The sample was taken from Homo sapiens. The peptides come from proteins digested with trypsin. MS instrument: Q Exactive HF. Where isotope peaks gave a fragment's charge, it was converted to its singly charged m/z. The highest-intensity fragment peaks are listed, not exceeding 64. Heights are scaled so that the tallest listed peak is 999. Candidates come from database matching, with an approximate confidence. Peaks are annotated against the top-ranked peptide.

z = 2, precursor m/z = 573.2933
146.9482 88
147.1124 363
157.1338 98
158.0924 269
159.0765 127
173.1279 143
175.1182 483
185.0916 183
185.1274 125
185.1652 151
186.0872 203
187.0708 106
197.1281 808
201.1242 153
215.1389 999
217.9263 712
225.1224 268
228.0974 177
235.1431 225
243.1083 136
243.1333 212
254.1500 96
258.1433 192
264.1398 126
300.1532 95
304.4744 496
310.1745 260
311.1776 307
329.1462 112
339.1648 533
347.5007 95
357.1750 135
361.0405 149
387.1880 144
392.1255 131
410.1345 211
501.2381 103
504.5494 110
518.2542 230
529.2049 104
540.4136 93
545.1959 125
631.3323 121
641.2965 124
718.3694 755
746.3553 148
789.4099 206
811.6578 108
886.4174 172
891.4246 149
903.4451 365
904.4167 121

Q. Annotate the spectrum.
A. 147.1124 (y1 +K), 518.2542 (y4 +NQE), 631.3323 (y5 +L), 718.3694 (y6 +S), 789.4099 (y7 +A), 903.4451 (y8 +N), 243.1333 (b2 +EI), 357.1750 (b3 +N), 258.1433 (y2-18), 387.1880 (y3-17), 886.4174 (y8-17), 225.1224 (b2-18), 339.1648 (b3-18), 215.1389 (a2)

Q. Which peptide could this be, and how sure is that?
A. EINASLNQEK (almost certain, 99%)